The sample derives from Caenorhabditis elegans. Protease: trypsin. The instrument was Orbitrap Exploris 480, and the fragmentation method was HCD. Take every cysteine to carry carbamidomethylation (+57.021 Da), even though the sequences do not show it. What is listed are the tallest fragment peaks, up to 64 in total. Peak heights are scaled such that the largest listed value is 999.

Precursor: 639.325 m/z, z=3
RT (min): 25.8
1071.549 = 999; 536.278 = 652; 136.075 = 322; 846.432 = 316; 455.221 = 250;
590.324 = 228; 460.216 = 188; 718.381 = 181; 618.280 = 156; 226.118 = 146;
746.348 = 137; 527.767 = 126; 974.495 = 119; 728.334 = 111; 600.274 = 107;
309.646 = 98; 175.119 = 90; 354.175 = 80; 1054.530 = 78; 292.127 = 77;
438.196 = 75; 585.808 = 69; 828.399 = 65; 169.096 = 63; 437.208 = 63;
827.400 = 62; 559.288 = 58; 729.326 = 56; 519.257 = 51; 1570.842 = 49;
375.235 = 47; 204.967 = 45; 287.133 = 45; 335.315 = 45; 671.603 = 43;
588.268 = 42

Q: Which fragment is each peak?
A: y1 +R at 175.119 | y3 +SI at 375.235 | y5 +SQ at 590.324 | y6 +Q at 718.381 | y7 +Q at 846.432 | y8 +Q at 974.495 | y9 +P at 1071.549 | y9++ at 536.278 | y10++ +V at 585.808 | b3 +QSA at 287.133 | b5 +PA at 455.221 | b6 +Y at 618.280 | b7 +Q at 746.348 | y9-NH3 at 1054.530 | y9-NH3++ at 527.767 | b5-H2O at 437.208 | b5-NH3 at 438.196 | b6-H2O at 600.274 | b7-H2O at 728.334 | b7-NH3 at 729.326 | b8-H2O at 827.400 | b8-NH3 at 828.399 | internal AP at 169.096 | internal PQ at 226.118 | internal YQ at 292.127 | internal PQQ at 354.175 | internal PAYQ at 460.216 | internal PAYQV at 559.288 | immonium Y at 136.075

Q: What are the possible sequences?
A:
#1 QSAPAYQVPQQQSQSIR 99%

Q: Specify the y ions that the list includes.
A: y1, y3, y5, y6, y7, y8, y9 and y10.

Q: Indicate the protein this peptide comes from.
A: Uncharacterized protein (CELE_T19B4.5, P91453), residues 64 to 80.

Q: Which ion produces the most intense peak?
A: The signal at m/z 1071.549 corresponds to y9, namely the last 9 residues (PQQQSQSIR), charge 1+.